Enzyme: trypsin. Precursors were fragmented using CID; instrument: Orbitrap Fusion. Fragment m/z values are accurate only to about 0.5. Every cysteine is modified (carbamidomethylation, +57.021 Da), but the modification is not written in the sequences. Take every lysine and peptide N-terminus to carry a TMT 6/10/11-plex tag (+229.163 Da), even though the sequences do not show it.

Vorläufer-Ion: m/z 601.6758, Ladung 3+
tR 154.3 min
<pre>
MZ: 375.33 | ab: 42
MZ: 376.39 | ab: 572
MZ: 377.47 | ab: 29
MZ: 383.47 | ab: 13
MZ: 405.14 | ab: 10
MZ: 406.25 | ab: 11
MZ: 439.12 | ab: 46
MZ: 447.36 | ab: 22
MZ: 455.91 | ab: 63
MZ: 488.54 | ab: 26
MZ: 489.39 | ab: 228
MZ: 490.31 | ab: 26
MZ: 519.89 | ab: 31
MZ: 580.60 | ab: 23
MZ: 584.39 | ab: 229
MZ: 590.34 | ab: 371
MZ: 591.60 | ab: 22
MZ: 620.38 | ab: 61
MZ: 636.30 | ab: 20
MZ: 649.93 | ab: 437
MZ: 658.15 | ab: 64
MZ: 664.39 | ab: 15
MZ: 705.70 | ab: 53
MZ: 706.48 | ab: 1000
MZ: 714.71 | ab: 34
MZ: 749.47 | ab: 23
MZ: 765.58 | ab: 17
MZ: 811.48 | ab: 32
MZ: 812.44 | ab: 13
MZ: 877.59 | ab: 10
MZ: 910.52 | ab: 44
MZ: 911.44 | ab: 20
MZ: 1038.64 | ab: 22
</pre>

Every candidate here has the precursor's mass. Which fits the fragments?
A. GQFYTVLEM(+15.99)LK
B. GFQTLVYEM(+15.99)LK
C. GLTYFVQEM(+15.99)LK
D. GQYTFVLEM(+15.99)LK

Candidate C: GLTYFVQEM(+15.99)LK. Matching b and y ions: 6 for A, 6 for B, 10 for C and 6 for D.

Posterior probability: 0.99
Peaks accounted for:
- 376.39: y1
- 489.39: y2
- 664.39: b4
- 811.48: b5
- 910.52: b6
- 455.91: b6^2
- 1038.64: b7
- 519.89: b7^2
- 584.39: b8^2
- 377.47: y1 iso1
- 490.31: y2 iso1
- 812.44: b5 iso1
- 911.44: b6 iso1